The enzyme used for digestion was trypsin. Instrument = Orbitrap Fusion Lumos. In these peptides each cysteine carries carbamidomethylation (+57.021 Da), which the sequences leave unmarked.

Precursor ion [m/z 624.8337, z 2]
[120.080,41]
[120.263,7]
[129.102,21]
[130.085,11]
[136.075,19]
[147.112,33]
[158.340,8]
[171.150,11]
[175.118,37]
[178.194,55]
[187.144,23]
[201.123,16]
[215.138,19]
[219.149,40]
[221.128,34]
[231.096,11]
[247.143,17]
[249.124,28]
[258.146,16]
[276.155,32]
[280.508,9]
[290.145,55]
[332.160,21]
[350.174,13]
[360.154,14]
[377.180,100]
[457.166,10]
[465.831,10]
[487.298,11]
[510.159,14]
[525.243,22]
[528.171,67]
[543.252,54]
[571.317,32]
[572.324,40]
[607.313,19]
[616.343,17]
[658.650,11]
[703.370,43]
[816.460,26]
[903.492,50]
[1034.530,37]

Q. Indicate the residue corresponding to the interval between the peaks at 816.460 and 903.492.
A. The two peaks differ by 87.032; this matches serine (S), residue mass 87.032.

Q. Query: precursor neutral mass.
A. By the relation M = (m/z − 1.00728) × 2, M is 1247.653 Da.

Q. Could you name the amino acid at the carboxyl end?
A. Arginine, i.e. R.

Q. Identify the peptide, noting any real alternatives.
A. LTMSLSELGAAR (confidence 99%)

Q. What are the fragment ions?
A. 175.118 y1, 187.144 a2, 215.138 b2, 332.160 int(MSL), 487.298 y5, 616.343 y6, 703.370 y7, 816.460 y8, 903.492 y9, 1034.530 y10

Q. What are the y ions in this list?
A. y1, y5, y6, y7, y8, y9 and y10.

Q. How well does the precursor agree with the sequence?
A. Compared with the calculated m/z (624.8345), the error amounts to -1.2 ppm.